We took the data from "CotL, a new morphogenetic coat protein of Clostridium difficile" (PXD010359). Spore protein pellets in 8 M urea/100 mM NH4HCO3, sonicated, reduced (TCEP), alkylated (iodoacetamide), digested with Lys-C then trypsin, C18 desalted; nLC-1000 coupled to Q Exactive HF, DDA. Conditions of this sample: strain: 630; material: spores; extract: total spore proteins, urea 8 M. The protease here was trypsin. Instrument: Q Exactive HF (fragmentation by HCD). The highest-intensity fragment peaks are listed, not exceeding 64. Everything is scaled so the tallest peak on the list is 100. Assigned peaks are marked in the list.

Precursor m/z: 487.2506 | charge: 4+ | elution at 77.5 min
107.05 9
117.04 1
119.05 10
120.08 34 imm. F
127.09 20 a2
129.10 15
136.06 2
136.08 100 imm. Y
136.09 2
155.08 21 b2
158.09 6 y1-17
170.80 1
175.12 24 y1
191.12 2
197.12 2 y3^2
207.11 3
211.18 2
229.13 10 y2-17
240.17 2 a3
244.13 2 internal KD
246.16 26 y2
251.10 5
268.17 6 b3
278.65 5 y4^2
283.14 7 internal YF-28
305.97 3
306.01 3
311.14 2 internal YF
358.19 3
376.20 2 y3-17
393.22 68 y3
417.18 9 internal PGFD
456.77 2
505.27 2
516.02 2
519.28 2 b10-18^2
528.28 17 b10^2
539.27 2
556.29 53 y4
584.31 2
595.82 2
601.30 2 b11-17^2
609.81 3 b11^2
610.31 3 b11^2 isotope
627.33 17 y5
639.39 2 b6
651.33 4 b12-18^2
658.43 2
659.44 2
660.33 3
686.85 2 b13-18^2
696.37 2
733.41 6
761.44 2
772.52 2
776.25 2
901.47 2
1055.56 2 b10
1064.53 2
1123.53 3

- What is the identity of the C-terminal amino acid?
  It is arginine (R).

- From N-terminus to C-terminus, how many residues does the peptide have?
  Its length is 17 residues.

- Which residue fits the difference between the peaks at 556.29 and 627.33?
  Observed difference: 71.04. Matching residue: alanine (A). Residue mass: 71.04.

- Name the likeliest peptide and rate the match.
  - GPLKDKPGFDYTAYFAR | 99%

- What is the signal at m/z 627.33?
  You are looking at y5 at m/z 627.33, which corresponds to the last 5 residues (AYFAR), charge 1+.

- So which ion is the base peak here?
  The ion observed at m/z 136.08 is imm. Y. It represents the immonium ion of tyrosine.